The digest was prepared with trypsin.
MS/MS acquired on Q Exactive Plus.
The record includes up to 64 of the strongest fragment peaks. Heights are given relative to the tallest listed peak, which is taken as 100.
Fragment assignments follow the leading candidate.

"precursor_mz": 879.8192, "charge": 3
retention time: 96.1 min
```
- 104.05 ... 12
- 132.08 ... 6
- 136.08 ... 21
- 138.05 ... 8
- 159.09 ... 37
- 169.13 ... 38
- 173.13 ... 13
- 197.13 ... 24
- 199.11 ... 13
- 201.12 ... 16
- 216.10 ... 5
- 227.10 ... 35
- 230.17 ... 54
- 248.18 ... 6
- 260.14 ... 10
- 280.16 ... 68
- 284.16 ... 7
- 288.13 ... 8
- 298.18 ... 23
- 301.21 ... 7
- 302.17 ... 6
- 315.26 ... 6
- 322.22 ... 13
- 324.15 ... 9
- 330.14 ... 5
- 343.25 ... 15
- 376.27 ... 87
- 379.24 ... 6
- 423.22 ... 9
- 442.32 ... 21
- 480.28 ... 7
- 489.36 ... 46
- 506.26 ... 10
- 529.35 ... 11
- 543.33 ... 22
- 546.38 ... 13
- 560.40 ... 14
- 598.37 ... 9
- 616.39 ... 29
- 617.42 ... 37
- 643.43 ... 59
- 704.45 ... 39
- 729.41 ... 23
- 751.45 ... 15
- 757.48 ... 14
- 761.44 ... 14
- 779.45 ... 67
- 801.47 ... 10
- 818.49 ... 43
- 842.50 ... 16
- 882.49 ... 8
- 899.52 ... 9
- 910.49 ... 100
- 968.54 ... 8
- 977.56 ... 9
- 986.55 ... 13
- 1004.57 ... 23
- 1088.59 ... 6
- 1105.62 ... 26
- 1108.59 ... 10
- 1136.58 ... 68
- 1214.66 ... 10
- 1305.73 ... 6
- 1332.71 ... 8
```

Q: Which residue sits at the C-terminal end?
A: Lysine, K.

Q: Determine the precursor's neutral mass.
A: The m/z less the proton mass (1.00728), all multiplied by 3, is 2636.436 Da.

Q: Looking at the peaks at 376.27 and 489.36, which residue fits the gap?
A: The match is leucine or isoleucine (L/I): gap 113.09, residue mass 113.08.

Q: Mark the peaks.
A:
y1 +K[+229.1629] 376.27
y2 +L 489.36
y3 +A 560.40
y4 +G 617.42
y5 +S 704.45
y6 +N 818.49
y7 +W 1004.57
y8 +T 1105.62
y10 +TV 1305.73
b1 +[+229.1629]-L 343.25
b2 +V 442.32
b3 +S 529.35
b4 +S 616.39
b5 +Y 779.45
b6 +M 910.49
b8 +PE 1136.58
b10 +PV 1332.71
y6-NH3 801.47
y8-NH3 1088.59
b4-H2O 598.37
b5-H2O 761.44
a1 315.26
a5 751.45
a6 882.49
a8 1108.59
PV-CO internal 169.13
VT-CO internal 173.13
PV internal 197.13
PE-CO internal 199.11
VT internal 201.12
SGA internal 216.10
PE internal 227.10
TW-CO internal 260.14
PVT-H2O internal 280.16
TVT-H2O internal 284.16
TW internal 288.13
PVT internal 298.18
TVT internal 302.17
PEP internal 324.15
NSGA internal 330.14
PEPV internal 423.22
M immonium 104.05
Y immonium 136.08
W immonium 159.09
whole tag 230.17

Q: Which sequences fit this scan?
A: [+229.1629]-LVSSYMPEPVTVTWNSGALK[+229.1629]
ID confidence: 99%